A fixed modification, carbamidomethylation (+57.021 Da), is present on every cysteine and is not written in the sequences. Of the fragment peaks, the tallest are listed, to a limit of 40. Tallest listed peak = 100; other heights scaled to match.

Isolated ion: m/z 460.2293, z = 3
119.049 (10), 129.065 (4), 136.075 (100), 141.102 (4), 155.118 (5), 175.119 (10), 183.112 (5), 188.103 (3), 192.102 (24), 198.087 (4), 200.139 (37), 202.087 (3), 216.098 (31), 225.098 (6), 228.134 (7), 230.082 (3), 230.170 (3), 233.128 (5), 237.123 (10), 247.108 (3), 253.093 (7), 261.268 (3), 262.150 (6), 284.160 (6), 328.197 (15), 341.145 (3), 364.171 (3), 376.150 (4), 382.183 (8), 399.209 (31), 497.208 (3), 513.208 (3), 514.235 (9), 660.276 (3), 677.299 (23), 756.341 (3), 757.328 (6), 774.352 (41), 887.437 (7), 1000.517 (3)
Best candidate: YTNILPYDHSR
Certainty: 99%
Runners-up: n/a
Chemical formula: C62H91N17O19 | Calculated mass: 1377.6677 Da | Explained intensity: 80% | Cleavages seen: 8 of 10 | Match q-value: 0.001 | Measured neutral mass: 1377.666 Da
Ions assigned: 136.075 immonium Y | 774.352 y6 | 200.139 internal NI-CO | 216.098 internal TN | 399.209 y3 | 677.299 y5 | 175.119 y1 | 237.123 a2 | 514.235 y4 | 382.183 y3-NH3 | 887.437 y7 | 228.134 internal NI | 253.093 internal DH | 225.098 internal HS | 262.150 y2 | 757.328 y6-NH3 | 198.087 internal TN-H2O | 376.150 internal PYD | 247.108 b2-H2O | 188.103 internal TN-CO | 660.276 y5-NH3 | 1000.517 y8 | 756.341 y6-H2O | 497.208 y4-NH3 | 513.208 internal PYDH

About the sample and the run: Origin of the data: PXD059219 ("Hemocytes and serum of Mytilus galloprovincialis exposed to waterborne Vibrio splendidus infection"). Organism(s): Mytilus galloprovincialis. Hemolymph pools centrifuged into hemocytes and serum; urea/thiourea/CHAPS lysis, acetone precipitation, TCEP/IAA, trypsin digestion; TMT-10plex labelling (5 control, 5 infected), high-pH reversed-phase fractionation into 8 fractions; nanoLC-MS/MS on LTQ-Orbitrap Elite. Proteins were cut into peptides with trypsin. Instrument | LTQ Orbitrap Elite.